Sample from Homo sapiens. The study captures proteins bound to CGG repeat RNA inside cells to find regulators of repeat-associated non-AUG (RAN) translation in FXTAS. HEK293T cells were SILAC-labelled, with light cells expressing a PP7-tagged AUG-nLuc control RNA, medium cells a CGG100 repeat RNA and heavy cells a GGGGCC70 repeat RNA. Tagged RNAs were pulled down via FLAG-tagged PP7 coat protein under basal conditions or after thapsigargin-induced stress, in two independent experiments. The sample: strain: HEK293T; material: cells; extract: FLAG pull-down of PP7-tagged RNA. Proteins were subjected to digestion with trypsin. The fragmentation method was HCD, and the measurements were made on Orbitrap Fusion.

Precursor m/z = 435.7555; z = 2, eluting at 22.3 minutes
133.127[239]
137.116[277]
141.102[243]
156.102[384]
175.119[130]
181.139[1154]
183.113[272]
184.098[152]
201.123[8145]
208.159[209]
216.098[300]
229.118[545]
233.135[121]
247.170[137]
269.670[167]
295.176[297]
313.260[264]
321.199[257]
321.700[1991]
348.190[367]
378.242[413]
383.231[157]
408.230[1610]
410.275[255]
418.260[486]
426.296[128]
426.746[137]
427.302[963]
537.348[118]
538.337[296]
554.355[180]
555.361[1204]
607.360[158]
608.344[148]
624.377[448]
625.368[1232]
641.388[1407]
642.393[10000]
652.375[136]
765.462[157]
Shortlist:
  DISQNK[Label:2H(4)]R[Label:13C(6)] (0.99)
PTMs: a SILAC label on K6 and a heavy SILAC label on R7 | Precursor error: +0.0 ppm | Backbone bonds with an ion: 6 of 6 | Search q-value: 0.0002 | Residues whose order the peaks leave open: none
Fragment ions:
y1 181.139
a2 201.123
SQ internal 216.098
b2 229.118
NK[Label:2H(4)] internal 247.170
y4-NH3 2+ 269.670
y2 313.260
y5 2+ 321.700
y6 2+ 378.242
y3-NH3 410.275
p-H2O 2+ 426.746
y3 427.302
y4-H2O 537.348
y4-NH3 538.337
y4 555.361
y5-H2O 624.377
y5-NH3 625.368
y5 642.393